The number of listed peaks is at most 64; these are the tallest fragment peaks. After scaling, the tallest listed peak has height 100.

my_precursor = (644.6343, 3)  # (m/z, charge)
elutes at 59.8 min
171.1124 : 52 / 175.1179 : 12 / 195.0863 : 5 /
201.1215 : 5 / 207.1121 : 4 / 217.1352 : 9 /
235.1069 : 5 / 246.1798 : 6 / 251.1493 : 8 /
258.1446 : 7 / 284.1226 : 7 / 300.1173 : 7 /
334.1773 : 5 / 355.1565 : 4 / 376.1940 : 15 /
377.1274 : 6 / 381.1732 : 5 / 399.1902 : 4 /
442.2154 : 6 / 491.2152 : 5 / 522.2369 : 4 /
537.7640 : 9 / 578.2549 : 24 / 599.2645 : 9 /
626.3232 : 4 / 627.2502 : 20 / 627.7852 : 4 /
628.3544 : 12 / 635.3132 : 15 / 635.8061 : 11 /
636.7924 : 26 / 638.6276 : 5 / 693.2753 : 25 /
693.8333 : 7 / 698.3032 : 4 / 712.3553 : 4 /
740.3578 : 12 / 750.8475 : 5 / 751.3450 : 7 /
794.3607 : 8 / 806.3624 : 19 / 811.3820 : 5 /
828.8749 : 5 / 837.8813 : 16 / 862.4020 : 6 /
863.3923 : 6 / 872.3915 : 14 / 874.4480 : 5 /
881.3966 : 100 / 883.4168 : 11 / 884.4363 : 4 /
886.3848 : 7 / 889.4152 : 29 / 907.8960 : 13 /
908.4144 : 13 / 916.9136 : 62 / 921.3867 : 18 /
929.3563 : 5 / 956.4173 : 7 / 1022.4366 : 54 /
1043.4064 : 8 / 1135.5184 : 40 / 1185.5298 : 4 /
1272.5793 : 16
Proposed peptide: VASSSDLHLTDIDSDSNR
Certainty: 0.99
Chemical formula: C77H126N24O34; Precursor mass error: -3.0 ppm; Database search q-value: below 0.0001; Observed mass: 1930.881 Da; Order taken from the database: D6-L7, S16-N17
Matched peaks: 175.1179 (y_1 +R), 376.1940 (y_3 +SN), 491.2152 (y_4 +D), 578.2549 (y_5 +S), 693.2753 (y_6 +D), 806.3624 (y_7 +I), 921.3867 (y_8 +D), 1022.4366 (y_9 +T), 1135.5184 (y_10 +L), 1272.5793 (y_11 +H), 636.7924 (y_11 2+), 750.8475 (y_13 2+ +DL), 794.3607 (y_14 2+ +S), 837.8813 (y_15 2+ +S), 881.3966 (y_16 2+ +S), 916.9136 (y_17 2+ +A), 171.1124 (b_2 +VA), 258.1446 (b_3 +S), 399.1902 (b_8 2+), 627.7852 (y_11-H2O 2+), 828.8749 (y_15-H2O 2+), 872.3915 (y_16-H2O 2+), 638.6276 (precursor-H2O 3+), 251.1493 (int. LH), 377.1274 (int. SSSD), 751.3450 (y_13 2+ M+1)

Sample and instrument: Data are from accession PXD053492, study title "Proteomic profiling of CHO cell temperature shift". The biological material was derived from Cricetulus griseus. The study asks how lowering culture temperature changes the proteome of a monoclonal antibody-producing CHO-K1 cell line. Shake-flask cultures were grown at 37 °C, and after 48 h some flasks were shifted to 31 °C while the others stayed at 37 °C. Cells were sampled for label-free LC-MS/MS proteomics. Sample details: strain: CHO-K1 (monoclonal antibody producing); material: cells; medium: SFM-II; treatment: 37 °C (no shift). The sample was digested using trypsin. Spectra were acquired by HCD fragmentation; the instrument was Orbitrap Eclipse.